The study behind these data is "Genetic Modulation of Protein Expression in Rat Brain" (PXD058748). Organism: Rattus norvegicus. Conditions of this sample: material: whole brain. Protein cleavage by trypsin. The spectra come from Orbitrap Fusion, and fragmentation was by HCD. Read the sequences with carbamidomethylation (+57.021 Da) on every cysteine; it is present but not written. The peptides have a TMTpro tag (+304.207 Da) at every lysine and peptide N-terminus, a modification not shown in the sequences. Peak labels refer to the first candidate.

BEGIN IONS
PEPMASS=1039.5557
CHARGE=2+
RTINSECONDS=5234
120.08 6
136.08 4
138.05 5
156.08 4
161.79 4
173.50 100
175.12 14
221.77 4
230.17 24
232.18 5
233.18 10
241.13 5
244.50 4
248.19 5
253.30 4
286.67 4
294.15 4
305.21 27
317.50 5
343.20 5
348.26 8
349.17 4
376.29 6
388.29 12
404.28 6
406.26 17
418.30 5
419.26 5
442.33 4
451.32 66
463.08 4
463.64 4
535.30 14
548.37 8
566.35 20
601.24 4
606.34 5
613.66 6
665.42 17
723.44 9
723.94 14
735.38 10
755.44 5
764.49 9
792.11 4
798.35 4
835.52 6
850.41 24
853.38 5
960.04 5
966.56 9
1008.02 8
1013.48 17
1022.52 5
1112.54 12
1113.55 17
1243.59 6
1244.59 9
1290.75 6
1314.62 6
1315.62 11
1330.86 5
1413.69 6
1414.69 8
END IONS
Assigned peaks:
| m/z | ion |
|---|---|
| 451.32 | y1 |
| 566.35 | y2 |
| 665.42 | y3 |
| 764.49 | y4 |
| 835.52 | y5 |
| 966.56 | y6 |
| 406.26 | b1 |
| 535.30 | b2 |
| 606.34 | b3 |
| 735.38 | b4 |
| 850.41 | b5 |
| 1013.48 | b6 |
| 1112.54 | b7 |
| 1243.59 | b8 |
| 1314.62 | b9 |
| 1413.69 | b10 |
| 136.08 | Y immonium |
| 305.21 | cleaved tag |
| 1113.55 | b7 iso1 |
| 1244.59 | b8 iso1 |
| 1414.69 | b10 iso1 |
Match: TEAEDYVMAVVDK
Confidence in the match: near certain, 99%
Next best: nothing close
Elemental formula: C79[13C]14H150N16[15N]4O30S | Theoretical neutral mass: 2077.0899 Da | Intensity explained: 46% | Bonds covered: 12 of 12 | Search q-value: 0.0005 | From protein: Microtubule-associated protein 1B (Map1b, P15205) | Taxon: Rattus norvegicus | Neutral mass: 2077.097 Da